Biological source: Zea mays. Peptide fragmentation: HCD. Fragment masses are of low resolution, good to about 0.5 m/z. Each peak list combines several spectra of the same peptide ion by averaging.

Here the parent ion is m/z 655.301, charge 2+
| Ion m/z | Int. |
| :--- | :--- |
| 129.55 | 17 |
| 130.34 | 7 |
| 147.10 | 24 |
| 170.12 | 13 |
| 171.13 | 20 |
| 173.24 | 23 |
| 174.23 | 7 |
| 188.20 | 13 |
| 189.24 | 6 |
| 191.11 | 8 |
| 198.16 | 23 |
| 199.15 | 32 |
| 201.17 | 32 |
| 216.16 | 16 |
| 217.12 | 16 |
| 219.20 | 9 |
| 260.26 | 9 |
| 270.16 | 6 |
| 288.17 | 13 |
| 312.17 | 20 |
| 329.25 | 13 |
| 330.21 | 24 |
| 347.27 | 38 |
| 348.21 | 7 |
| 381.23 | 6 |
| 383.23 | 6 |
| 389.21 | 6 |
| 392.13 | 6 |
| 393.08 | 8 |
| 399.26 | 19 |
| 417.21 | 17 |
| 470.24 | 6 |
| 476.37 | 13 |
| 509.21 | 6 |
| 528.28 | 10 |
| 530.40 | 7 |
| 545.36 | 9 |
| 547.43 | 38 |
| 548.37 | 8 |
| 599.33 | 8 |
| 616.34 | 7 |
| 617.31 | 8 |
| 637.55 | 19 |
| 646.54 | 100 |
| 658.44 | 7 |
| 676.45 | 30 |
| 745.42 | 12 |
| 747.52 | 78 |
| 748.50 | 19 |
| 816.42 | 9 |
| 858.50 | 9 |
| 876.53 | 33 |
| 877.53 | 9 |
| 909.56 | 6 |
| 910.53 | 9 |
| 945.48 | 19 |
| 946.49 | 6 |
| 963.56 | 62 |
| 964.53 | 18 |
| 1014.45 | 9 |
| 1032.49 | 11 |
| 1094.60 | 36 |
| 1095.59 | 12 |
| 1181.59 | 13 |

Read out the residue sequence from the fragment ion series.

Taking the precursor at m/z 655.301 with its charge of 2+, we get a neutral mass of 1308.587 Da.

y series read C-terminus first; origin at water plus a proton (19.018):
y1 147.10: +128.08 = K/Q
y2 260.26: +113.16 = L/I
y4 476.37: +216.11 = maybe C + L/I, or D + T, or E + S; order not shown
y5 547.43: +71.06 = A
y6 676.45: +129.02 = E
y7 747.52: +71.07 = A
y8 876.53: +129.01 = E
y9 963.56: +87.03 = S
y10 1094.60: +131.04 = M
y11 1181.59: +86.99 = S
Subtracting the last y ion from MH+: 128.00 = K/Q

That gives (K/Q)SMSEAEA<gap 216.11>L(K/Q); these steps do not settle the rest. L = Leu or Ile.

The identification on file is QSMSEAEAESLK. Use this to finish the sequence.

ES weighs 216.075, for the gap of 216.11.
Peptide mass: 1308.587 Da (calculated).

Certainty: near certain
Assignments:
* 147.10 = y1
* 260.26 = y2
* 476.37 = y4
* 547.43 = y5
* 676.45 = y6
* 747.52 = y7
* 876.53 = y8
* 963.56 = y9
* 1094.60 = y10
* 1181.59 = y11
* 216.16 = b2
* 530.40 = y5-NH3
* 658.44 = y6-H2O
* 858.50 = y8-H2O
* 198.16 = b2-H2O
* 199.15 = b2-NH3
* 329.25 = b3-H2O
* 330.21 = b3-NH3
* 417.21 = b4-NH3
* 545.36 = b5-H2O
* 616.34 = b6-H2O
* 617.31 = b6-NH3
* 745.42 = b7-H2O
* 816.42 = b8-H2O
* 945.48 = b9-H2O
* 1032.49 = b10-H2O
* 188.20 = a2
* 347.27 = b3 or y3
* 646.54 = precursor-H2O++
* 548.37 = y5 isotope
* 748.50 = y7 isotope
* 877.53 = y8 isotope
* 964.53 = y9 isotope
* 1095.59 = y10 isotope